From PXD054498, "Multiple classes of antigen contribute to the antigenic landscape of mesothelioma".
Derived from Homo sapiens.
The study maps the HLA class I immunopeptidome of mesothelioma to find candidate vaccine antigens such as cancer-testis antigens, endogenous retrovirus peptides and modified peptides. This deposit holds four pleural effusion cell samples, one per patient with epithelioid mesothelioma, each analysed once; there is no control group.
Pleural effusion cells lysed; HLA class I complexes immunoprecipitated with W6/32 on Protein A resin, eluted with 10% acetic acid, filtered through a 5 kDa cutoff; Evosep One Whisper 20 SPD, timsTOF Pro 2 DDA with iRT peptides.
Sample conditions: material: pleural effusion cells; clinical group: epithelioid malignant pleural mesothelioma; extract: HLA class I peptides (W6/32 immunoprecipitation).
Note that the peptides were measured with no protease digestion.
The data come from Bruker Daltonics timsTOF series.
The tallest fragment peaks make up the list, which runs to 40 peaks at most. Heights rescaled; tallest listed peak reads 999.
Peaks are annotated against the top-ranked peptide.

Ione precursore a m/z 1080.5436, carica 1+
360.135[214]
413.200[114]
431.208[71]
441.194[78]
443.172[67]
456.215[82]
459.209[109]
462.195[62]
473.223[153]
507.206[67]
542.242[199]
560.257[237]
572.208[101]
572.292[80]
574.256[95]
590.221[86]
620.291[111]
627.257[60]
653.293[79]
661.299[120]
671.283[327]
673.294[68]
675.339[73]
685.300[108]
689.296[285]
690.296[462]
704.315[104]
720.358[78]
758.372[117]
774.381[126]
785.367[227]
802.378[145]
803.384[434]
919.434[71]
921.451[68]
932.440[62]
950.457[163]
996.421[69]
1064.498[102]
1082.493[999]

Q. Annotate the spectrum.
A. 431.21 [b4], 560.26 [b5], 689.30 [b6], 802.38 [b7], 413.20 [b4-H2O], 542.24 [b5-H2O], 671.28 [b6-H2O], 661.30 [a6], 774.38 [a7], 360.14 [internal TEE], 459.21 [internal EVTE], 473.22 [internal TEEI]

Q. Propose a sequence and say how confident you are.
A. TEVTEEIFL
Certainty: 0.99

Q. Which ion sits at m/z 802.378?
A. The peak at m/z 802.378 is the ion b7, which here means the first 7 residues (TEVTEEI), charge 1+.